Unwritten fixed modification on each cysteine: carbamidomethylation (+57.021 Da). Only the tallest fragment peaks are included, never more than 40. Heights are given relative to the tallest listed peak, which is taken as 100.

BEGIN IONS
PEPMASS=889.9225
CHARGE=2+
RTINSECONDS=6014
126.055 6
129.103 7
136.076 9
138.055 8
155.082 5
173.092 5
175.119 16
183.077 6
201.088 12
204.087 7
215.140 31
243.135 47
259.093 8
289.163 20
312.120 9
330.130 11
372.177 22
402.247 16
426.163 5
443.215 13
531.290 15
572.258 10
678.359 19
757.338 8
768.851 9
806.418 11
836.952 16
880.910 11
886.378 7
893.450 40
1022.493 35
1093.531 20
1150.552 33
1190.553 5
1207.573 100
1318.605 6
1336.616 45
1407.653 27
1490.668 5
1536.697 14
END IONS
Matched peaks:
  175.12 y1 +R
  289.16 y2 +N
  402.25 y3 +I
  531.29 y4 +E
  678.36 y5 +F
  806.42 y6 +Q
  893.45 y7 +S
  1022.49 y8 +E
  1093.53 y9 +A
  1150.55 y10 +G
  1207.57 y11 +G
  1336.62 y12 +E
  1407.65 y13 +A
  1536.70 y14 +E
  768.85 y14^2+
  243.14 b2 +LE
  372.18 b3 +E
  443.22 b4 +A
  572.26 b5 +E
  757.34 b8 +GGA
  886.38 b9 +E
  1490.67 b14
  1190.55 y11-NH3
  1318.61 y12-H2O
  215.14 a2
  880.91 parent-H2O^2+
  173.09 internal EA-CO
  183.08 internal EA-H2O
  201.09 internal EA
  259.09 internal EE
  312.12 internal EEA-H2O
  330.13 internal EEA
Leading candidate: LEEAEGGAESQFEINR (confident, 99%)
Modified residues: none; Precursor mass error: +10.4 ppm; Explained intensity: 91%; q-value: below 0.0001; Source protein: Paramyosin (100174848, B3VTP0); Residues: 75-90; Organism: Bombyx mori; Order taken from the database: L1-E2

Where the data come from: Biological source: Bombyx mori. Silkworm proteins, HILIC-enriched and trypsin-digested in solution (or gel bands in-gel digested), run on an Ultimate 3000 nano-HPLC with PepMap precolumn and a Q Exactive HF by LC-MS/MS. The sample: extract: HILIC glycopeptide enrichment, trypsin in-solution digest. The digest was prepared with trypsin. Measured on Q Exactive HF (HCD).